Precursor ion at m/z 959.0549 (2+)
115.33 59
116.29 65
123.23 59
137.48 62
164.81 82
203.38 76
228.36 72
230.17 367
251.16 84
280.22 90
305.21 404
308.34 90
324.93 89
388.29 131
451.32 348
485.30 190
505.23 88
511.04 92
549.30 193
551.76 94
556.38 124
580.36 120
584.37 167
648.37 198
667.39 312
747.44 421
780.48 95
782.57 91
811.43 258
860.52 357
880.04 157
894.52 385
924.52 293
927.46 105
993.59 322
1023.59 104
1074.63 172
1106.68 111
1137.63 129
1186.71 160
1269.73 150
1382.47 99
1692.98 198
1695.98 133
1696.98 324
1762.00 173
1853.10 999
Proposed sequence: [TMTpro]-PM[Oxidation]VYLVNLSEK[TMTpro]
ID confidence: fair
Runners-up: [TMTpro]-P[Oxidation]MVYLVNLSEK[TMTpro] - speculative
Too few site-determining ions to place the modification firmly.
Protein match: Obg-like ATPase 1 (Ola1, Q9CZ30)
Location: 224-234
Organism: Mus musculus
Precursor neutral mass: 1916.095 Da
Annotated peaks (first sequence):
451.32,y1
580.36,y2
667.39,y3
780.48,y4
894.52,y5
993.59,y6
1106.68,y7
1269.73,y8
549.30,b2
648.37,b3
811.43,b4
924.52,b5
1023.59,b6
1137.63,b7
485.30,b2-64
584.37,b3-64
747.44,b4-64
860.52,b5-64
1186.71,b8-64
305.21,intact tag

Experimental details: This sample is of Mus musculus origin. The sample: strain: C57BL/6J; genotype: wild type; mixed in run: ages 6, 15, 24 and 30 months. Proteins were subjected to digestion with trypsin. Instrument used: Orbitrap Fusion Lumos.